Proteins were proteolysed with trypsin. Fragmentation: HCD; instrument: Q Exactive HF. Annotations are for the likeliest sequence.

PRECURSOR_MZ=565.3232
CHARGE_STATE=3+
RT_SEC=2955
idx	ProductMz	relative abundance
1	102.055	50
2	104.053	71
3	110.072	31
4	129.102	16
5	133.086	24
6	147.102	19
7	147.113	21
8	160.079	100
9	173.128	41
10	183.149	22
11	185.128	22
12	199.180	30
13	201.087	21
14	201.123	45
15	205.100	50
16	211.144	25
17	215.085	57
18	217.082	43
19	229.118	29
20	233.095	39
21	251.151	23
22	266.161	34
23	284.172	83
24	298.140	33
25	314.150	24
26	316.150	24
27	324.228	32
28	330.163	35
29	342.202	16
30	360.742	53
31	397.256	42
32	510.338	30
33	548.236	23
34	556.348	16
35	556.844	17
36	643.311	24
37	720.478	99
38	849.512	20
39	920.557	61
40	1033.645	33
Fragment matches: 147.113 = y1, 284.172 = y2, 397.256 = y3, 510.338 = y4, 720.478 = y6, 360.742 = y6²⁺, 849.512 = y7, 920.557 = y8, 1033.645 = y9, 233.095 = b2, 548.236 = b5, 129.102 = y1-H2O, 266.161 = y2-H2O, 215.085 = b2-H2O, 314.150 = b3-H2O, 643.311 = b6-H2O, 205.100 = a2, 173.128 = TV-CO internal, 183.149 = PL-CO internal, 185.128 = IA internal, 201.087 = AE internal, 201.123 = TV internal, 211.144 = PL internal, 217.082 = SE internal, 251.151 = IH internal, 298.140 = AEP internal, 316.150 = VSE internal, 324.228 = PLI internal, 102.055 = imm(E), 104.053 = imm(M), 110.072 = imm(H)
Leading candidate: MTVSEIIAEPLIIHK - near certain, 99%
Modifications: none
Calculated monoisotopic mass: 1692.9484 Da
Cleavages seen: 10 of 14
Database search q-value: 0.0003
Measured neutral mass: 1692.948 Da
Residues whose order the peaks leave open: M1-T2, V3-E5, P10-L11